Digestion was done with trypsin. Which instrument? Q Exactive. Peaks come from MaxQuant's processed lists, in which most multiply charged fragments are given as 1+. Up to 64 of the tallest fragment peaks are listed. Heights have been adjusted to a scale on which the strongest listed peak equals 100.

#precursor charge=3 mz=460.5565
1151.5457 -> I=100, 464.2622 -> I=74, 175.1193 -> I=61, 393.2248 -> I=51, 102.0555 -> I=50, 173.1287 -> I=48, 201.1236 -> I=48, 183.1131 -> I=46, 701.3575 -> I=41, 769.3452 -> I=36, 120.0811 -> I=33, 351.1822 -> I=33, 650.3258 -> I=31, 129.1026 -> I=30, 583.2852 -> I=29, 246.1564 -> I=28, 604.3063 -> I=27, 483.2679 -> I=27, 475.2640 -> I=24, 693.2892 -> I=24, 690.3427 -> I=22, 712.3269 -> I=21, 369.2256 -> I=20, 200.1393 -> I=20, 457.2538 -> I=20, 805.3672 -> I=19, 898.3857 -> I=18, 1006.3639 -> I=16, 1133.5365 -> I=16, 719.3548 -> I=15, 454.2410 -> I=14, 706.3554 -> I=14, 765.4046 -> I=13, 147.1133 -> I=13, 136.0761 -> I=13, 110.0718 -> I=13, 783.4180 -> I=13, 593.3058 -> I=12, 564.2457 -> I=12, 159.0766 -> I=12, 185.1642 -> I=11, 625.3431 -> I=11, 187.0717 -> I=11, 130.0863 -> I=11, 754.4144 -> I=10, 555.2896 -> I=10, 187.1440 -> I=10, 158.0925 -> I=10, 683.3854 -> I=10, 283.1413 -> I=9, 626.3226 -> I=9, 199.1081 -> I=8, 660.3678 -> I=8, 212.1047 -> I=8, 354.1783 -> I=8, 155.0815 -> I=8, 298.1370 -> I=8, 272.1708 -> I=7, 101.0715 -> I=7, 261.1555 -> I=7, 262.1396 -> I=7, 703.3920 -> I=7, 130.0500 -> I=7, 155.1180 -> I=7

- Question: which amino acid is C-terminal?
  R, arginine.

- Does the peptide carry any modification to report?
  Modifications to report: none.

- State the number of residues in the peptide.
  A total of 12 residues.

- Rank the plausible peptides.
  EVSREEGEAFAR
Probability correct: 99%

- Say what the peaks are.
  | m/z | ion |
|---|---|
| 102.0555 | a1 |
| 120.0811 | immonium F |
| 158.0925 | y1-NH3 |
| 159.0766 | internal EG-CO |
| 175.1193 | y1 |
| 187.0717 | internal EG |
| 201.1236 | a2 |
| 246.1564 | y2 |
| 298.1370 | b3-H2O |
| 393.2248 | y3 |
| 454.2410 | b4-H2O |
| 464.2622 | y4 |
| 583.2852 | b5-H2O |
| 593.3058 | y5 |
| 650.3258 | y6 |
| 712.3269 | b6-H2O |
| 769.3452 | b7-H2O |
| 898.3857 | b8-H2O |
| 1133.5365 | y10-H2O |
| 1151.5457 | y10 |

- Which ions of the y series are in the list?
  y1, y2, y3, y4, y5, y6 and y10.

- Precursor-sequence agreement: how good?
  m/z (calc) = 460.5565; error = 0.0 ppm.